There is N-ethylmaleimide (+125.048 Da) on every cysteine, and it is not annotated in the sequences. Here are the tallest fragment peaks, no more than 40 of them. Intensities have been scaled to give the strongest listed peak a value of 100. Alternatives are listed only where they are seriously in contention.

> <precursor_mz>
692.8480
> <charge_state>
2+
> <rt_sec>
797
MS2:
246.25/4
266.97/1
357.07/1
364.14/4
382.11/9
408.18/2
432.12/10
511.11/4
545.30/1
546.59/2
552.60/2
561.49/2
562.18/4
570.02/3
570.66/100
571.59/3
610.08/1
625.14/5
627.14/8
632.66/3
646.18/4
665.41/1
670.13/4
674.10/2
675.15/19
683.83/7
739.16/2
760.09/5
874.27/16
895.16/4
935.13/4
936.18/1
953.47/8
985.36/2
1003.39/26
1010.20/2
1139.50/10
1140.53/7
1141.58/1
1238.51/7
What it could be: {"MLHENNTIGEVK": 0.99}
Modifications: none; Calculated mass: 1383.6816 Da; Intensity explained: 76%; Backbone bonds with an ion: 11 of 11; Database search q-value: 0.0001; Residues whose order the peaks leave open: none
Matched peaks:
246.25: y2
432.12: y4
545.30: y5
646.18: y6
874.27: y8
1003.39: y9
570.66: y10++
627.14: y11++
382.11: b3
511.11: b4
625.14: b5
739.16: b6
953.47: b8
1010.20: b9
1139.50: b10
1238.51: b11
364.14: b3-H2O
683.83: prec-H2O++

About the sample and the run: The proteins had been digested by trypsin. Recorded with CID fragmentation (instrument: Orbitrap Fusion Lumos). Fragment m/z values are accurate only to about 0.5.